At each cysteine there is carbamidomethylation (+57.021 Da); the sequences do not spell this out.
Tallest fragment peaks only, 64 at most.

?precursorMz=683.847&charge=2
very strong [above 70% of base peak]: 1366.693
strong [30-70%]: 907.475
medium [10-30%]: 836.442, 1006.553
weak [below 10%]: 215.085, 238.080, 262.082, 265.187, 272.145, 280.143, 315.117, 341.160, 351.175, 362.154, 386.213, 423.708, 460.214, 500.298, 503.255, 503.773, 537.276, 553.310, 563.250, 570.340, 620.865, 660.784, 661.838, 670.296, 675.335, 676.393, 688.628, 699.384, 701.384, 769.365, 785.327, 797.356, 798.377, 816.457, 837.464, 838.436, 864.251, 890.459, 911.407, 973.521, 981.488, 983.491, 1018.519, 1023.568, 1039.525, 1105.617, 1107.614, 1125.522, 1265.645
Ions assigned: 262.082 -> b2 | 386.213 -> y3 | 460.214 -> b4 | 503.773 -> y9 2+ | 553.310 -> y10 2+ | 570.340 -> y5 | 675.335 -> parent-NH3 2+ | 699.384 -> y6 | 769.365 -> a7 | 797.356 -> b7 | 836.442 -> y7 | 890.459 -> y8-NH3 | 907.475 -> y8 | 981.488 -> b9 | 1006.553 -> y9 | 1105.617 -> y10 | 1265.645 -> y11 | 1366.693 -> parent
Call: TCVVAHEALPNR
Reliability: 99%
Competing matches: none found
Mods: only the fixed ones | Elemental formula: C57H95N19O18S | Explained intensity: 70% | Measured neutral mass: 1365.679 Da

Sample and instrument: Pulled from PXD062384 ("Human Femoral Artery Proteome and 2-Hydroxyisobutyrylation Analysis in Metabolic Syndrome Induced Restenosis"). The sample originates from Homo sapiens. Digestion was done with trypsin. MS instrument: timsTOF Pro. Charge deconvolution was applied to those fragments whose charge was readable.